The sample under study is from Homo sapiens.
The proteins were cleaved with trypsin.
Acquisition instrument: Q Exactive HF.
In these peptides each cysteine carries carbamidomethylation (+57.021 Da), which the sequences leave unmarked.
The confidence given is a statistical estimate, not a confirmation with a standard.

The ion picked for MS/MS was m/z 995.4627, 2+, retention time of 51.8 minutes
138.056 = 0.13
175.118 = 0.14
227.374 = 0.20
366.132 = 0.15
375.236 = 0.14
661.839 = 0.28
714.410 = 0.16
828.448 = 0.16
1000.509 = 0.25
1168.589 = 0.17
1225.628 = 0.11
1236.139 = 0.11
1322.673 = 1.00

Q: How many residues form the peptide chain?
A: Peptide length = 19 residues.

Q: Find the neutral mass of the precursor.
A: 1988.911 Da; that is (m/z − 1.00728) times 2.

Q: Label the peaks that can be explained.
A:
* 175.118 = y1
* 366.132 = b3
* 375.236 = y3
* 661.839 = y13^2
* 714.410 = y6
* 828.448 = y7
* 1000.509 = y9
* 1168.589 = y11
* 1225.628 = y12
* 1322.673 = y13

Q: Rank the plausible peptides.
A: SYDSNTPGPAGDNPLELSR
Conf.: 0.99

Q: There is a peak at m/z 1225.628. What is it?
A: Identity of m/z 1225.628: y12 - the last 12 residues (GPAGDNPLELSR), charge 1+.

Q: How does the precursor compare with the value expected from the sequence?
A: By calculation the m/z is 995.4611, which means an error of +1.6 ppm.

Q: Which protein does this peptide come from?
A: Transmembrane glycoprotein NMB (GPNMB, Q14956), residues 345 to 363.